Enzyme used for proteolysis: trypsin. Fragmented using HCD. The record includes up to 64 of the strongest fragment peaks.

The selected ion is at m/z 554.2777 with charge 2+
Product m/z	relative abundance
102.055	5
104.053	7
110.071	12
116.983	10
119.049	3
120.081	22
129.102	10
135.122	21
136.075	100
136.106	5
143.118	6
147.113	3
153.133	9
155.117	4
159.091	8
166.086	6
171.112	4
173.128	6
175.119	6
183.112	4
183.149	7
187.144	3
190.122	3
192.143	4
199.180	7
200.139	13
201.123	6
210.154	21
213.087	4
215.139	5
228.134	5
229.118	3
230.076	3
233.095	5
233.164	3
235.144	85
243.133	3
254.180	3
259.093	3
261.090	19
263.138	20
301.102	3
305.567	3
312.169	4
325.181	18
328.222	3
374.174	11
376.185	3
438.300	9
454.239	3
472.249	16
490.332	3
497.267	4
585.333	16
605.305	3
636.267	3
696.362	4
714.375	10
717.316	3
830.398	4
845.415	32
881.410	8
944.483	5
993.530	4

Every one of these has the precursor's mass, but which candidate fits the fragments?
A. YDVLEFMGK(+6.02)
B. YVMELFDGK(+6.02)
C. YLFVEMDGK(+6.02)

Answer: B
Count the b and y ions that match: 3 for A, 9 for B and 4 for C.

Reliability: secure
Annotation: 102.055 -> imm E | 104.053 -> imm M | 120.081 -> imm F | 135.122 -> y1-18 | 136.075 -> imm Y | 136.106 -> y1-17 | 153.133 -> y1 | 192.143 -> y2-18 | 210.154 -> y2 | 215.139 -> int EL-28 | 233.095 -> int ME-28 | 235.144 -> a2 | 243.133 -> int EL | 261.090 -> int ME | 263.138 -> b2 | 325.181 -> y3 | 374.174 -> int MEL | 376.185 -> int LFD | 454.239 -> y4-18 | 472.249 -> y4 | 585.333 -> y5 | 696.362 -> y6-18 | 714.375 -> y6 | 845.415 -> y7 | 944.483 -> y8